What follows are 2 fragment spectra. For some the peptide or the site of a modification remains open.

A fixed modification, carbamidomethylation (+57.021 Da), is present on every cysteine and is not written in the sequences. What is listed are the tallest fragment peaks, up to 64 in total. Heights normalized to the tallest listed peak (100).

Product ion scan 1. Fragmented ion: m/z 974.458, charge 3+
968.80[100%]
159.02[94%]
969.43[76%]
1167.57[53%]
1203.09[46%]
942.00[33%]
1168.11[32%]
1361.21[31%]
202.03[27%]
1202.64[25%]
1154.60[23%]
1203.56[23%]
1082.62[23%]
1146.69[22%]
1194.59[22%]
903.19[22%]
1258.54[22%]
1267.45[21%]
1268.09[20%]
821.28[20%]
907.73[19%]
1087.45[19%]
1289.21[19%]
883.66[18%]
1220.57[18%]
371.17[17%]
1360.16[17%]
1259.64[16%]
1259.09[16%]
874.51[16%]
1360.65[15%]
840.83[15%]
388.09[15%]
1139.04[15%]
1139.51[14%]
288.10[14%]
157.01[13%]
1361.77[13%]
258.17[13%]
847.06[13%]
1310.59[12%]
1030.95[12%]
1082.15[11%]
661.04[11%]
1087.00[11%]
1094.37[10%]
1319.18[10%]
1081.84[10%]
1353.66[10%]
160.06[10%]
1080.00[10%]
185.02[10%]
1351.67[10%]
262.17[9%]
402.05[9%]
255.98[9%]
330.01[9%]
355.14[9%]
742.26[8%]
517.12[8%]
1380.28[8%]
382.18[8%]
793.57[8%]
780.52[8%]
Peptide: unidentified

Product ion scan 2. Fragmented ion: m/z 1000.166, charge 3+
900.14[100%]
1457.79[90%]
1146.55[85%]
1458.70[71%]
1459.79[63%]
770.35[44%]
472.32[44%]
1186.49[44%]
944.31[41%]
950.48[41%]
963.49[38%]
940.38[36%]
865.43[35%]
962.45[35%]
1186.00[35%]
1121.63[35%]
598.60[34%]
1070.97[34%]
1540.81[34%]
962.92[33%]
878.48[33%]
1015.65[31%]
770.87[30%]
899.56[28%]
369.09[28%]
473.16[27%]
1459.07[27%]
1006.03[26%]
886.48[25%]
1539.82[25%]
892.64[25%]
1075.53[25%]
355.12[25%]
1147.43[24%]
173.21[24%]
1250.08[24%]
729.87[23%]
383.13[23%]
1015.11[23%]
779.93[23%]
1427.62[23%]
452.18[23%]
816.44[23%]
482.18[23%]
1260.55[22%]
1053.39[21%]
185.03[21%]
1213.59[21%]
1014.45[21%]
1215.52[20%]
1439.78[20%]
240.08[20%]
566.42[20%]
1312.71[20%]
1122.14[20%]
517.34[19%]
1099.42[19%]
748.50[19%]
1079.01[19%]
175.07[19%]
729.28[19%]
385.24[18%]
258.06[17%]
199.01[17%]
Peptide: EQELQQTLQQEQSVLDQLRGEAEAAR via the M+1 peak (55%); or EQELQQ[Deamidated]TLQQEQSVLDQLRGEAEAAR (25%); or EQELQ[Deamidated]QTLQQEQSVLDQLRGEAEAAR (10%); or other (10%)
Matched peaks (first sequence):
900.14[100%] <unknown>
1457.79[90%] <unknown>
1146.55[85%] <unknown>
1458.70[71%] <unknown>
1459.79[63%] <unknown>
770.35[44%] <unknown>
472.32[44%] <unknown>
1186.49[44%] <unknown>
944.31[41%] <unknown>
950.48[41%] <y17++>
963.49[38%] <unknown>
940.38[36%] <b16-H2O++>
865.43[35%] <unknown>
962.45[35%] <unknown>
1186.00[35%] <y21++>
1121.63[35%] <y20++>
598.60[34%] <unknown>
1070.97[34%] <y19++>
1540.81[34%] <unknown>
962.92[33%] <unknown>
878.48[33%] <unknown>
1015.65[31%] <unknown>
770.87[30%] <unknown>
899.56[28%] <unknown>
369.09[28%] <b3-H2O>
473.16[27%] <unknown>
1459.07[27%] <unknown>
1006.03[26%] <unknown>
886.48[25%] <y16++>
1539.82[25%] <unknown>
892.64[25%] <unknown>
1075.53[25%] <unknown>
355.12[25%] <unknown>
1147.43[24%] <unknown>
173.21[24%] <unknown>
1250.08[24%] <y22++>
729.87[23%] <unknown>
383.13[23%] <unknown>
1015.11[23%] <unknown>
779.93[23%] <unknown>
1427.62[23%] <y13>
452.18[23%] <unknown>
816.44[23%] <unknown>
482.18[23%] <b4-H2O>
1260.55[22%] <unknown>
1053.39[21%] <unknown>
185.03[21%] <unknown>
1213.59[21%] <unknown>
1014.45[21%] <y18++>
1215.52[20%] <y11>
1439.78[20%] <unknown>
240.08[20%] <b2-H2O>
566.42[20%] <unknown>
1312.71[20%] <unknown>
1122.14[20%] <unknown>
517.34[19%] <y5>
1099.42[19%] <unknown>
748.50[19%] <unknown>
1079.01[19%] <unknown>
175.07[19%] <y1>
729.28[19%] <unknown>
385.24[18%] <unknown>
258.06[17%] <b2>
199.01[17%] <unknown>

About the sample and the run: Protease used: trypsin. The data come from Orbitrap Fusion. MS2 resolution: low (0.5 m/z tolerance).